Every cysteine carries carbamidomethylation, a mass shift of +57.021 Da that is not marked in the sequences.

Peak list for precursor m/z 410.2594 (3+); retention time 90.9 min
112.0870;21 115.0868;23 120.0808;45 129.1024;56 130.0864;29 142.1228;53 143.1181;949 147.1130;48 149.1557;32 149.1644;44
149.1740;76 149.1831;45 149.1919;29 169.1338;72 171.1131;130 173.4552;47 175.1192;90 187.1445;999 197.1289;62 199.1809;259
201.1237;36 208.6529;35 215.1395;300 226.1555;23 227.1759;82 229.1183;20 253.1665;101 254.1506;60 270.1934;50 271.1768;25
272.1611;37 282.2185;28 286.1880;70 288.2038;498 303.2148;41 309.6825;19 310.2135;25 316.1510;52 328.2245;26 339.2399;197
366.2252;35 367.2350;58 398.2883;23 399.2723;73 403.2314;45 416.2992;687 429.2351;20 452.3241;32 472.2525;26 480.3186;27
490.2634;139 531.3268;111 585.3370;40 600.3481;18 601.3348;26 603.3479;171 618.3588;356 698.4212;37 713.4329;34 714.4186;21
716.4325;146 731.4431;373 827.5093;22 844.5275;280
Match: GLTIILSDLRK (prob. 0.99)
Modified residues: none
Monoisotopic mass: 1227.7551 Da
Precursor mass error: +1.1 ppm
Intensity explained: 73%
Bonds covered: 9 of 10
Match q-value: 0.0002
Source protein: DNA gyrase subunit B (gyrB, D5RE78)
Position in protein: 202-212
Observed mass: 1227.756 Da
Peak labels: 147.11 = y1; 303.21 = y2; 416.30 = y3; 208.65 = y3²⁺; 531.33 = y4; 618.36 = y5; 309.68 = y5²⁺; 731.44 = y6; 366.23 = y6²⁺; 844.53 = y7; 171.11 = b2; 272.16 = b3; 129.10 = y1-H2O; 130.09 = y1-NH3; 286.19 = y2-NH3; 398.29 = y3-H2O; 399.27 = y3-NH3; 600.35 = y5-H2O; 601.33 = y5-NH3; 713.43 = y6-H2O; 714.42 = y6-NH3; 254.15 = b3-H2O; 367.24 = b4-H2O; 480.32 = b5-H2O; 143.12 = a2; 187.14 = internal LT-CO; 197.13 = internal LT-H2O; 199.18 = internal II-CO; 201.12 = internal LS; 215.14 = internal LT; 227.18 = internal II; 229.12 = internal DL; 270.19 = internal LR; 310.21 = internal LTI-H2O; 316.15 = internal LSD; 328.22 = internal LTI; 429.24 = internal ILSD; 472.25 = internal SDLR; 112.09 = immonium R-NH3

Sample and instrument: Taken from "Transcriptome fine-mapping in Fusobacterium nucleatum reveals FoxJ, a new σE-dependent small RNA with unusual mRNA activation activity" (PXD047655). Origin (species): Fusobacterium nucleatum subsp. nucleatum ATCC 23726. Conditions of this sample: strain: ATCC 23726; material: cells; genome: NZ_CP028109.1. The digest was prepared with trypsin. Which instrument and fragmentation? Orbitrap Fusion and HCD.